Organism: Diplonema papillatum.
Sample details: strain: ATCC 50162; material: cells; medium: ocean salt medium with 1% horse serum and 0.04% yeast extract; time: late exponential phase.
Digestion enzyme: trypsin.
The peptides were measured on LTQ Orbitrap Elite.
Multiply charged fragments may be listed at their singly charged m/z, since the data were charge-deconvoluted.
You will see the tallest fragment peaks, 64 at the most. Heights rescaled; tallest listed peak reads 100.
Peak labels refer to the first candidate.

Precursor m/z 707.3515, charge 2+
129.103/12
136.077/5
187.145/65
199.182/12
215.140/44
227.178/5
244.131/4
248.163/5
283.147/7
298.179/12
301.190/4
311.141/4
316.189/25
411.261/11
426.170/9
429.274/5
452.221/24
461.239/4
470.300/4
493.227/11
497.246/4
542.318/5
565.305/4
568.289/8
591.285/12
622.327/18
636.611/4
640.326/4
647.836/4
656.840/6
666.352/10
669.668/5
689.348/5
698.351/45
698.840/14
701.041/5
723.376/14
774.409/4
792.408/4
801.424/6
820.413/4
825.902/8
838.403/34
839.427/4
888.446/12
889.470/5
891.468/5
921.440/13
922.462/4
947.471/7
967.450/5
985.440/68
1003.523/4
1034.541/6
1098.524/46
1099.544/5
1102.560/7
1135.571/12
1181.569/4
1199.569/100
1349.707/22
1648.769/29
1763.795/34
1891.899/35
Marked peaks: [(248.163, "y2 +TK"), (452.221, "y4 +GM(+15.99)"), (565.305, "y5 +I"), (622.327, "y6 +G"), (723.376, "y7 +T"), (838.403, "y8 +D"), (985.440, "y9 +M(+15.99)"), (493.227, "y9(2+)"), (1098.524, "y10 +L"), (1199.569, "y11 +T"), (215.140, "b2 +TL"), (316.189, "b3 +T"), (429.274, "b4 +L"), (129.103, "y1-18"), (774.409, "y8-64"), (921.440, "y9-64"), (1135.571, "y11-64"), (1181.569, "y11-18"), (591.285, "y11-18(2+)"), (298.179, "b3-18"), (411.261, "b4-18"), (1102.560, "b11-64"), (187.145, "a2"), (698.351, "prec-18(2+)"), (698.840, "prec-17(2+)")]
Call: TLTLM(+15.99)DTGIGM(+15.99)TK
Match probability: 99%
PTMs: oxidation on M5 and oxidation on M11
Elemental formula: C58H104N14O22S2
Calculated monoisotopic mass: 1412.6891 Da
Explained intensity: 66%
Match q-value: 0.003
Residues the ladder does not order: T1-L2, G10-M11, T12-K13